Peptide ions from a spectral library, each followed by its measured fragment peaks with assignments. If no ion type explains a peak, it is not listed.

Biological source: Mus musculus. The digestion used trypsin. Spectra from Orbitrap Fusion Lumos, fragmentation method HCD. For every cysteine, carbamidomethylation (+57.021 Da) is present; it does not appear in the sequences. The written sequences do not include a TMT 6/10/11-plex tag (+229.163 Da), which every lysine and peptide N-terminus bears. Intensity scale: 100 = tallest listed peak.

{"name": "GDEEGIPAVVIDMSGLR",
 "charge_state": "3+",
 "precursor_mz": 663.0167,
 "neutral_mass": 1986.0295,
 "data": [[141.102,12,"int(PA-CO)"],[143.118,2,"int(GI-CO)"],[158.093,2,"y1-NH3"],[169.097,27,"int(PA)"],[171.113,1,"int(GI)"],[171.149,2,"int(VV-CO)"],[175.119,6,"y1"],[199.144,1,"int(VV)"],[219.080,1,"int(MS)"],[230.170,3,"whole tag"],[268.166,17,"int(GIP)"],[271.177,1,"y2-NH3"],[328.187,2,"int(VID)"],[328.199,1,"y3-NH3"],[345.225,3,"y3"],[367.235,5,"int(PAVV)"],[402.219,10,"b2"],[415.230,2,"y4-NH3"],[432.257,4,"y4"],[503.267,4,"a3"],[531.262,11,"b3"],[545.288,1,"y5-H2O"],[546.270,1,"y5-NH3"],[563.298,31,"y5"],[595.345,1,"int(PAVVID)"],[632.309,6,"a4"],[660.305,21,"b4"],[678.325,26,"y6"],[689.331,8,"a5"],[699.316,1,"b5-H2O"],[717.326,100,"b5"],[773.397,1,"y7-H2O"],[791.409,41,"y7"],[802.415,43,"a6"],[812.399,3,"b6-H2O"],[830.410,56,"b6"],[890.477,40,"y8"],[927.463,2,"b7"],[970.505,2,"a8"],[989.545,24,"y9"],[998.499,14,"b8"],[1060.583,18,"y10"],[1097.569,4,"b9"],[1139.625,1,"y11-H2O"],[1157.635,30,"y11"]]}
Posterior probability: 0.99

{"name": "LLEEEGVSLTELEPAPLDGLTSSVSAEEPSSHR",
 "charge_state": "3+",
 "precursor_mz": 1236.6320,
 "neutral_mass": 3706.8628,
 "data": [[141.102,7,"int(PA-CO)"],[169.097,11,"int(PA)"],[175.119,10,"y1"],[183.149,48,"int(PL-CO)"],[211.144,30,"int(PL)"],[213.087,6,"int(TE-H2O)"],[215.139,6,"int(LT)"],[230.170,17,"whole tag"],[231.097,11,"int(TE)"],[243.133,8,"int(LE)"],[284.160,28,"int(SLT-H2O)"],[302.170,6,"int(SLT)"],[312.177,6,"y2"],[326.171,31,"int(PLD)"],[343.254,14,"b1"],[383.192,16,"int(PLDG)"],[399.210,6,"y3"],[456.338,20,"b2"],[491.227,7,"y9-H2O++"],[494.261,7,"int(PAPLD)"],[496.276,8,"int(PLDGL)"],[566.269,9,"y5-NH3"],[583.293,68,"y5"],[585.380,19,"b3"],[686.429,6,"a4"],[712.337,25,"y6"],[714.423,34,"b4"],[841.379,13,"y7"],[843.465,45,"b5"],[882.477,8,"b6-H2O"],[900.487,100,"b6"],[912.418,16,"y8"],[934.953,7,"y18++"],[935.451,10,"y18++ 13C"],[971.560,20,"a7"],[981.446,58,"y9-H2O"],[999.448,46,"y9"],[999.555,100,"b7"],[1068.577,36,"b8-H2O"],[1086.587,52,"b8"],[1098.518,16,"y10"],[1181.660,24,"b9-H2O"],[1185.547,22,"y11"],[1199.670,17,"b9"],[1272.579,34,"y12"],[1300.718,14,"b10"],[1301.721,15,"b10 13C"],[1356.611,6,"y13-NH3"],[1373.629,41,"y13"],[1411.750,13,"b11-H2O"],[1429.761,31,"b11"],[1525.719,6,"y15-H2O"],[1542.843,19,"b12"],[1543.733,37,"y15"],[1544.734,41,"y15 13C"],[1658.760,11,"y16"],[1659.763,17,"y16 13C"],[1671.884,18,"b13"],[1672.889,27,"b13 13C"],[1868.896,11,"y18"],[1869.899,24,"y18 13C"]]}
Posterior probability: 0.99

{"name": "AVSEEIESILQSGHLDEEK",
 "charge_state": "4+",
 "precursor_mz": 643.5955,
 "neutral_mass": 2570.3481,
 "data": [[173.128,6,"int(SI-CO)"],[195.088,3,"int(GH)"],[199.071,4,"int(SE-H2O)"],[201.123,3,"int(SI)"],[215.139,3,"int(EI-CO)"],[217.082,3,"int(SE)"],[223.155,2,"int(HL-CO)"],[225.123,2,"int(EI-H2O)"],[230.170,8,"whole tag"],[242.150,3,"int(LQ)"],[243.134,3,"int(EI)"],[251.150,2,"int(HL)"],[273.212,1,"a1"],[282.120,5,"int(SGH)"],[301.207,6,"b1"],[308.172,1,"int(GHL)"],[312.155,6,"int(IES-H2O)"],[330.166,3,"int(IES)"],[372.281,2,"a2"],[376.276,11,"y1"],[395.204,1,"int(SGHL)"],[400.276,11,"b2"],[410.178,1,"int(QSGH)"],[469.298,3,"b3-H2O"],[487.308,10,"b3"],[500.269,6,"y6++"],[505.319,9,"y2"],[528.780,4,"y7++"],[563.291,1,"y8-H2O++"],[563.793,2,"y8-H2O++ 13C"],[572.296,7,"y8++"],[588.356,5,"a4"],[598.340,3,"b4-H2O"],[616.351,33,"b4"],[627.320,7,"y9-H2O++"],[627.816,13,"y9-NH3++"],[634.361,16,"y3"],[636.325,2,"y9++"],[636.826,3,"y9++ 13C"],[683.862,2,"y10-H2O++"],[684.363,3,"y10-H2O++ 13C"],[692.867,13,"y10++"],[717.398,12,"a5"],[727.383,2,"b5-H2O"],[731.377,1,"y4-H2O"],[745.393,100,"b5"],[749.388,34,"y4"],[784.419,2,"y12-NH3++"],[792.926,4,"y12++"],[793.427,7,"y12++ 13C"],[830.482,3,"a6"],[840.466,1,"b6-H2O"],[848.441,2,"y13-H2O++"],[848.943,3,"y13-H2O++ 13C"],[857.447,1,"y13++"],[858.477,18,"b6"],[862.472,27,"y5"],[987.519,7,"b7"],[999.531,5,"y6"],[1056.544,23,"y7"],[1074.551,8,"b8"],[1143.584,12,"y8"],[1254.620,3,"y9-NH3"],[1271.642,2,"y9"],[1272.647,2,"y9 13C"]]}
Posterior probability: 0.99

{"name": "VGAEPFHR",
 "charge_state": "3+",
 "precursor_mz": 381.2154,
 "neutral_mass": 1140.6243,
 "data": [[120.081,6,"immonium F"],[156.593,3,"y2++"],[157.108,2,"y1-H2O"],[158.092,8,"y1-NH3"],[175.119,50,"y1"],[217.134,7,"int(PF-CO)"],[230.170,36,"whole tag"],[245.128,1,"int(PF)"],[257.140,6,"int(FH-CO)"],[278.653,2,"y4++"],[285.135,14,"int(FH)"],[294.167,5,"y2-H2O"],[295.151,15,"y2-NH3"],[301.244,20,"a1"],[312.178,27,"y2"],[329.239,29,"b1"],[358.265,5,"a2"],[386.260,100,"b2"],[429.302,55,"a3"],[442.220,5,"y3-NH3"],[457.297,65,"b3"],[459.246,30,"y3"],[539.272,2,"y4-NH3"],[556.299,23,"y4"],[558.344,15,"a4"],[568.329,2,"b4-H2O"],[586.339,17,"b4"],[667.331,3,"y5-H2O"]]}
Posterior probability: 0.99

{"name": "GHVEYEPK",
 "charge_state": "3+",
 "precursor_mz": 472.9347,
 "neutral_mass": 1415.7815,
 "data": [[136.076,21,"immonium Y"],[201.123,1,"int(VE-CO)"],[212.629,11,"b2++"],[229.118,2,"int(VE)"],[230.170,18,"whole tag"],[237.168,12,"y2++"],[259.197,1,"a1"],[262.163,11,"b3++"],[265.118,7,"int(EY-CO)"],[275.102,1,"int(EY-H2O)"],[287.192,9,"b1"],[293.113,3,"int(EY)"],[326.684,28,"b4++"],[376.276,36,"y1"],[396.255,18,"a2"],[408.216,3,"b5++"],[424.250,100,"b2"],[495.324,7,"a3"],[523.319,19,"b3"],[584.360,10,"y3-H2O"],[602.370,5,"y3"],[624.366,6,"a4"],[652.361,34,"b4"],[765.433,6,"y4"],[787.429,4,"a5"],[815.424,4,"b5"],[876.464,2,"y5-H2O"],[894.475,2,"y5"],[916.471,1,"a6"],[944.466,2,"b6"]]}
Posterior probability: 0.99

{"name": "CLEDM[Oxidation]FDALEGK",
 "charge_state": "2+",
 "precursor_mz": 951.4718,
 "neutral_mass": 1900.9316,
 "data": [[120.081,5,"immonium F"],[230.170,38,"whole tag"],[362.206,12,"a1"],[376.276,14,"y1"],[390.201,28,"b1"],[392.109,2,"int(EDM[Oxidation])"],[433.297,29,"y2"],[475.290,6,"a2"],[503.285,13,"b2"],[562.340,16,"y3"],[604.332,7,"a3"],[632.327,17,"b3"],[675.424,11,"y4"],[719.359,10,"a4"],[746.461,36,"y5"],[747.354,53,"b4"],[830.391,9,"b5-CH4SO"],[861.487,8,"y6"],[894.389,2,"b5"],[919.473,100,"precursor-CH4SO++"],[942.468,3,"precursor-H2O++"],[977.459,5,"b6-CH4SO"],[990.544,1,"y7-H2O"],[1008.555,9,"y7"],[1091.593,23,"y8-CH4SO"],[1092.486,39,"b7-CH4SO"],[1156.483,5,"b7"],[1163.523,16,"b8-CH4SO"],[1206.618,9,"y9-CH4SO"],[1227.521,3,"b8"],[1276.607,10,"b9-CH4SO"],[1335.661,8,"y10-CH4SO"],[1340.607,2,"b9"],[1405.649,10,"b10-CH4SO"],[1448.745,8,"y11-CH4SO"],[1462.672,3,"b11-CH4SO"],[1469.649,2,"b10"]]}
Posterior probability: 0.99